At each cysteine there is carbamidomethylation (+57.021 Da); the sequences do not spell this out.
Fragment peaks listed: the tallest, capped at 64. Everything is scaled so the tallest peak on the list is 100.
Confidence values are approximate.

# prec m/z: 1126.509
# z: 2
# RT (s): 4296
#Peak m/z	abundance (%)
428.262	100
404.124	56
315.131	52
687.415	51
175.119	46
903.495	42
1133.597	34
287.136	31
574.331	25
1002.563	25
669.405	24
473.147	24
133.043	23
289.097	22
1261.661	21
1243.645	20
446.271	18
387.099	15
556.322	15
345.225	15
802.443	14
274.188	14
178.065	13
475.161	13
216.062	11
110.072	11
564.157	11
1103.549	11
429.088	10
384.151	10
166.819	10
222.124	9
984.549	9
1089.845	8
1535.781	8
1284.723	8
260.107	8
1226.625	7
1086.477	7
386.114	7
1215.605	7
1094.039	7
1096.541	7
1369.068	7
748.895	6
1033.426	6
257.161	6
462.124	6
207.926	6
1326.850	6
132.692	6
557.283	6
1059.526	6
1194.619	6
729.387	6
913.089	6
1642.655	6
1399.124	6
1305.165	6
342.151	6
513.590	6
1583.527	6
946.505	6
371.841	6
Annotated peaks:
133.043: imm. C(cam)
175.119: y(1)
216.062: b(2)
257.161: y(2)-NH3
260.107: int VC
274.188: y(2)
287.136: a(3)
289.097: int CQ
315.131: b(3)
345.225: y(3)
404.124: int CQD
428.262: y(4)-H2O
446.271: y(4)
475.161: b(4)
556.322: y(5)-H2O
564.157: int CQDC
574.331: y(5)
669.405: y(6)-H2O
687.415: y(6)
802.443: y(7)
903.495: y(8)
984.549: y(9)-H2O
1002.563: y(9)
1133.597: y(10)
1243.645: y(11)-H2O
1261.661: y(11)
Ranked matches: {"[Carbamyl]-GDVCQDCIQMVTDIQTAVR": "near certain"}
Modifications: carbamylation on the N-terminus | Formula: C89H150N28O34S3 | Monoisotopic mass: 2251.0031 Da | Share of listed intensity explained: 70% | From protein: Prosaposin (PSAP, P07602) | Protein's organism: Homo sapiens | Precursor neutral mass: 2251.003 Da

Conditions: Source species: Homo sapiens. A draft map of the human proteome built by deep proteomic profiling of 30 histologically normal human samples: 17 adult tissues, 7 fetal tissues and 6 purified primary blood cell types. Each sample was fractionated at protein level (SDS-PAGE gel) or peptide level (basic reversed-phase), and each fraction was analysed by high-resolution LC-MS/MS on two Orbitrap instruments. These are HCD spectra.